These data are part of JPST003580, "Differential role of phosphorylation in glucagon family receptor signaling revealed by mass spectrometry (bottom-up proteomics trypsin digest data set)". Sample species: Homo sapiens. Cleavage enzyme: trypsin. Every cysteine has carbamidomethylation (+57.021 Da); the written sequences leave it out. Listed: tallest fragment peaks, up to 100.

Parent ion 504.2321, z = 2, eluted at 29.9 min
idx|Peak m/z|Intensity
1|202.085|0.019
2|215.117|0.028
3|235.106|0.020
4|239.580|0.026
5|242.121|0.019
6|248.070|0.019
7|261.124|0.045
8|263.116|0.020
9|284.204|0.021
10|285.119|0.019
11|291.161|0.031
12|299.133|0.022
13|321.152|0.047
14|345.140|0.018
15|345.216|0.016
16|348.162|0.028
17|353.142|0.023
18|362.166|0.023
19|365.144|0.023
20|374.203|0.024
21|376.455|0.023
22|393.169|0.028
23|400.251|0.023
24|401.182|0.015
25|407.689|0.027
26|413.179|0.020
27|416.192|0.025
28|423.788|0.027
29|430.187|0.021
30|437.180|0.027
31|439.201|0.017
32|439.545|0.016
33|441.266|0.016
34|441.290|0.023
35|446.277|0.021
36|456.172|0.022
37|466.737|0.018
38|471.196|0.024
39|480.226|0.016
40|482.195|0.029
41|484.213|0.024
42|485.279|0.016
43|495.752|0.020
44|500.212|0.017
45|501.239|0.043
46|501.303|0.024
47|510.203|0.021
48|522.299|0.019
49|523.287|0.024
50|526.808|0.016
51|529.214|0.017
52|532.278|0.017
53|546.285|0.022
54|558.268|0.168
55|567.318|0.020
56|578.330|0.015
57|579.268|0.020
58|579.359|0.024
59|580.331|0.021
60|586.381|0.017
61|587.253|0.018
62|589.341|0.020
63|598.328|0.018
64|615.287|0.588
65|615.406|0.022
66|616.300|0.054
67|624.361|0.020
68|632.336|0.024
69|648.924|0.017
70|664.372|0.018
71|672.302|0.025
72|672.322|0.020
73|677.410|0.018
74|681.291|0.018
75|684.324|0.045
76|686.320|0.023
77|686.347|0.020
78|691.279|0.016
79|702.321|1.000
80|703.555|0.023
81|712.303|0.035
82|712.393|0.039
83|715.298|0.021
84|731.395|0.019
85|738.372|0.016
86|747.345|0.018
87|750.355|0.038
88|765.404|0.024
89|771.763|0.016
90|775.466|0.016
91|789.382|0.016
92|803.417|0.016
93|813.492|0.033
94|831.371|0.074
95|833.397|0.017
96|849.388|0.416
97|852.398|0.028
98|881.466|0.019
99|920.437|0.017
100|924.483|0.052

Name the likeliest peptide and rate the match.
SAFSGGYYR
Probability correct: 0.99

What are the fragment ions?
501.239 [y3], 558.268 [y4], 615.287 [y5], 702.321 [y6], 849.388 [y7], 920.437 [y8], 321.152 [y2-NH3], 484.213 [y3-NH3], 831.371 [y7-H2O], 416.192 [y7-H2O++], 235.106 [int(FS)], 365.144 [int(SGGY)]

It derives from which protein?
Mitochondrial import inner membrane translocase subunit TIM14 (DNAJC19, Q96DA6), residues 43 to 51.

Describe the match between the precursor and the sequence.
Calculation gives m/z 504.2327, hence an error of -1.2 ppm.

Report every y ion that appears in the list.
y3, y4, y5, y6, y7 and y8.